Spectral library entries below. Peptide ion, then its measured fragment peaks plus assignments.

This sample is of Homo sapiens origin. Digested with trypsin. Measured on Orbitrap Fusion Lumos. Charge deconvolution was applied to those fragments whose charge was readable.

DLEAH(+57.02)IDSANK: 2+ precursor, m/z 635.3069
129.102	11 (y1-H2O)
147.112	4 (y1)
167.093	1
201.123	7 (a2)
229.117	5 (b2)
261.155	3 (y2)
358.159	2 (b3)
419.223	4 (y4)
456.728	3 (y8^2+)
534.250	2 (y5)
577.793	3 (y10^2+)
595.283	3 (a5)
613.779	1
623.278	5 (b5)
627.287	1
647.333	3 (y6)
706.999	1
736.357	3 (b6)
743.307	1
841.413	10 (y7)
851.388	6 (b7)
912.455	7 (y8)
938.418	5 (b8)
991.448	2 (b9-H2O)
1009.453	2 (b9)
1041.491	7 (y9)
1123.499	5 (b10)
1124.484	6
1251.585	8
1269.602	100 (p)
Confidence: probable